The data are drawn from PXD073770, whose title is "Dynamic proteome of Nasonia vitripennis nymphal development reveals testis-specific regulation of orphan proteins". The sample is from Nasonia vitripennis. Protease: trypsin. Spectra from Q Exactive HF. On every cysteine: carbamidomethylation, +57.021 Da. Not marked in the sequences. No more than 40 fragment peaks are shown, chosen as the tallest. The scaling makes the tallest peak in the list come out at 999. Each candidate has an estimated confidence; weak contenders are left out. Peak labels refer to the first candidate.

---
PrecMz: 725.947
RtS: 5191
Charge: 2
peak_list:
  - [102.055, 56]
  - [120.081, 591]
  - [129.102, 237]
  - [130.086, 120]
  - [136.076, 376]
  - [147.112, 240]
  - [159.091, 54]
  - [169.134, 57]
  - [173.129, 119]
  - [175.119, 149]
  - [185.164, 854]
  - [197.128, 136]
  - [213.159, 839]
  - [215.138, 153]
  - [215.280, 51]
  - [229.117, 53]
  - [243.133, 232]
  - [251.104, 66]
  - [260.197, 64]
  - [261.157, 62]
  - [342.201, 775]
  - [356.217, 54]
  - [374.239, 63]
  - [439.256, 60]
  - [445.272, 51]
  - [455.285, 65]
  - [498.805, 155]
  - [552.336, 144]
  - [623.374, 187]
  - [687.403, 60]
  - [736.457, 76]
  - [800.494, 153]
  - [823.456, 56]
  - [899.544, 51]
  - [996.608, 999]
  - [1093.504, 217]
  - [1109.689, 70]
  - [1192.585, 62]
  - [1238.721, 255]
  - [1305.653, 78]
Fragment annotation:
147.112 y1
261.157 y2
374.239 y3
445.272 y4
687.403 y6
800.494 y7
899.544 y8
996.608 y9
498.805 y9++
1109.689 y10
1238.721 y11
213.159 b2
342.201 b3
455.285 b4
552.336 b5
129.102 y1-H2O
130.086 y1-NH3
185.164 a2
169.134 int PV-CO
197.128 int PV
215.138 int LE-CO
243.133 int LE
356.217 int LEL
439.256 int ELPV
623.374 int PVIELA
102.055 imm. E
Putative IDs:
- VLELPVIELALNK	0.99
Modifications: none
Elemental formula: C68H119N15O19
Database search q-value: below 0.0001
Source protein: Lipid storage droplets surface-binding protein 1 (A0A7M7QJV7)
Location: 580-592
Precursor neutral mass: 1449.879 Da